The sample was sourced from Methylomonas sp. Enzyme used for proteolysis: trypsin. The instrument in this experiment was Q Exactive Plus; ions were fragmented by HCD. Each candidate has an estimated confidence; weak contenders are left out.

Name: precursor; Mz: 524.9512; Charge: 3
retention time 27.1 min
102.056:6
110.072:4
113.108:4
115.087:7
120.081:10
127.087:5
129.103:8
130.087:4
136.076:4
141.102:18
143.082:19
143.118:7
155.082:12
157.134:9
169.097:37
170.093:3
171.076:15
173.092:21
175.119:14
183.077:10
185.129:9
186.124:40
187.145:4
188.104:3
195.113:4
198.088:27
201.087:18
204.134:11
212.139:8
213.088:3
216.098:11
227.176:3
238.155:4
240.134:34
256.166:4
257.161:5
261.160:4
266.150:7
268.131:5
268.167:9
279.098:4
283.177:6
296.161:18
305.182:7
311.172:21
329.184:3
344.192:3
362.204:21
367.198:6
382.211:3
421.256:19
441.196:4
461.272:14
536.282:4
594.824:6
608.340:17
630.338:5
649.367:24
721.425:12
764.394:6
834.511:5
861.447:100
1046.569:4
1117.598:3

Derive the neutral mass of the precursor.
Take the m/z, subtract 1.00728, multiply what remains by 3, and you get 1571.832 Da.

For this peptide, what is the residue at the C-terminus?
R (arginine).

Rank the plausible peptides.
EALAAAK(cam)PDLDFVR (confidence 90%)

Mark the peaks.
861.447 → y(7)
649.367 → y(5)
173.092 → a(2)
421.256 → y(3)
201.087 → b(2)
296.161 → b(3)-H2O
175.119 → y(1)
183.077 → b(2)-H2O
120.081 → imm(F)
764.394 → y(6)
102.056 → a(1)
594.824 → y(10)++
367.198 → b(4)-H2O
630.338 → y(11)++
257.161 → y(2)-NH3
1046.569 → y(8)
256.166 → int ALA
536.282 → y(4)
441.196 → int PDLD
1117.598 → y(9)

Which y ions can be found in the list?
y1, y3, y4, y5, y6, y7, y8, y9, y10 and y11.

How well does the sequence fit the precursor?
From the calculated m/z, 524.9509, an error of +0.6 ppm follows.